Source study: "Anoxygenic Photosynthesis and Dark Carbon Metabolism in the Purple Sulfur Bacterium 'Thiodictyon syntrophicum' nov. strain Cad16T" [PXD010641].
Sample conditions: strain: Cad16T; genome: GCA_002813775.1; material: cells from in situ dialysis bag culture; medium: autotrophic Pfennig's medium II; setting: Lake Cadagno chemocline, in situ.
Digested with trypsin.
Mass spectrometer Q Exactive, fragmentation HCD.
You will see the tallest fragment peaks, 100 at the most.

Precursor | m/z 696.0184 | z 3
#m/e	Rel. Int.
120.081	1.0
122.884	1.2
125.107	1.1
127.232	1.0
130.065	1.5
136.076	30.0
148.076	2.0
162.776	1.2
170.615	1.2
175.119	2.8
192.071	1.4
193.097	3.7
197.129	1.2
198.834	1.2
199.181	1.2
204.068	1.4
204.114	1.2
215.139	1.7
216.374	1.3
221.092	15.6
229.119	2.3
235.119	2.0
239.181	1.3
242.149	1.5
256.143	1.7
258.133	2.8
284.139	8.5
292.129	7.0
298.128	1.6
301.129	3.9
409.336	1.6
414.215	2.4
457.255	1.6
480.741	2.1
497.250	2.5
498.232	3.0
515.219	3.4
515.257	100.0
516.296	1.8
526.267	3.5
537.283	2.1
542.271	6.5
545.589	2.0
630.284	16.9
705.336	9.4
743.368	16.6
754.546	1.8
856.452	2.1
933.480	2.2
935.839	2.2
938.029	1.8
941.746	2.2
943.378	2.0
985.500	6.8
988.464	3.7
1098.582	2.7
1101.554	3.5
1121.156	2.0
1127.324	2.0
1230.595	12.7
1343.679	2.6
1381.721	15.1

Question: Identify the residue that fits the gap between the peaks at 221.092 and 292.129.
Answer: Spacing 71.037 -> alanine (A), residue mass 71.037.

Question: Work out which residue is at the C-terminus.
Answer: Arginine, symbol R.

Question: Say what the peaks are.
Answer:
y1 +R	175.12
y4 +PNE	515.26
y4++	258.13
y5 +D	630.28
y6 +L	743.37
y7 +I	856.45
y8 +E	985.50
y9 +I	1098.58
y11 +PW	1381.72
y15++	933.48
b2 +YG	221.09
b3 +A	292.13
b6 +LYH	705.34
b8 +PW	988.46
b9 +I	1101.55
b10 +E	1230.60
b11 +I	1343.68
y4-H2O	497.25
y4-NH3	498.23
b9-H2O++	542.27
a2	193.10
int(LD)	229.12
int(HP)	235.12
int(GAL)	242.15
int(PW-CO)	256.14
int(PW)	284.14
int(YH)	301.13
int(LYH)	414.22
int(PWIE)	526.27
imm Y	136.08

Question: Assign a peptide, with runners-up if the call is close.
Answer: YGALYHPWIEILDPNER
ID confidence: firm

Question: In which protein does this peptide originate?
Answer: Phage tail protein (THSYN_15330, A0A2K8U9E4), residues 417 to 433.

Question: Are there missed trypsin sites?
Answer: Zero missed sites.

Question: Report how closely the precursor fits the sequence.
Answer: Referenced to the computed m/z of 696.0179, the error is +0.7 ppm.